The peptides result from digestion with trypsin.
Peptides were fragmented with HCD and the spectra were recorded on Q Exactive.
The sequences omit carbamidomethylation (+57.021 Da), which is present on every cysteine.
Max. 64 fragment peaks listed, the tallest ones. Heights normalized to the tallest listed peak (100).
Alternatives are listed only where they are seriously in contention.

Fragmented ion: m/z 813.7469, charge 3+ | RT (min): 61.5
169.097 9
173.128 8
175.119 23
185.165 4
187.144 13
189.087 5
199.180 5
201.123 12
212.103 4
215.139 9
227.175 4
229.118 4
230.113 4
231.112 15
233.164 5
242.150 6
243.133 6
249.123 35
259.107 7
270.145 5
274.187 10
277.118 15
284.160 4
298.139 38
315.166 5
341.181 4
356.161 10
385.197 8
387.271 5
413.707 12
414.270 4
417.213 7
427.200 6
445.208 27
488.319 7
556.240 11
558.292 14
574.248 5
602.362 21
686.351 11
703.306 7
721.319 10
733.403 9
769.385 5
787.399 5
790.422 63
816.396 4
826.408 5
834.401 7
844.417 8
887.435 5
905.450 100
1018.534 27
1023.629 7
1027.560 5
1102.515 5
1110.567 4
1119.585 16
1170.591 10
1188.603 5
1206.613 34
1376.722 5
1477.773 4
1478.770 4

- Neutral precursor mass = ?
  Subtract 1.00728 from the m/z and multiply the result by 3: 2438.219 Da.

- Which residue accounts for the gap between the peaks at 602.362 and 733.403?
  Between the peaks lies a gap of 131.041, matching methionine (M), for which the residue mass is 131.040.

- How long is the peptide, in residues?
  22 residues in total.

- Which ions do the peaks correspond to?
  internal PA: 169.097
internal IS-CO: 173.128
y1: 175.119
internal TI-CO: 187.144
internal ST: 189.087
internal IS: 201.123
internal QT-H2O: 212.103
internal TI: 215.139
internal ID: 229.118
internal QT: 230.113
internal IQ: 242.150
a2: 249.123
b2-H2O: 259.107
y2: 274.187
b2: 277.118
internal PAE: 298.139
b3-H2O: 356.161
y3: 387.271
a4: 417.213
b4-H2O: 427.200
b4: 445.208
y4: 488.319
b5-H2O: 556.240
internal PAEFI: 558.292
b5: 574.248
y5: 602.362
internal PAEFIQ: 686.351
b6-H2O: 703.306
b6: 721.319
y6: 733.403
y7: 790.422
b7-H2O: 816.396
b7: 834.401
y8-H2O: 887.435
y8: 905.450
y9: 1018.534
b10-H2O: 1102.515
y10: 1119.585
y11-H2O: 1188.603
y11: 1206.613
y13: 1376.722
y14: 1477.773
y14 isotope: 1478.770

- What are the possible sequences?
  EFPAEFIQTGISTIDGMNTLVR 99%

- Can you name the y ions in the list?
  y1, y2, y3, y4, y5, y6, y7, y8, y9, y10, y11, y13 and y14.

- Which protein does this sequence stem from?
  A-type ATP synthase subunit B (atpB, O27035, Methanothermobacter thermautotrophicus), residues 127 to 148.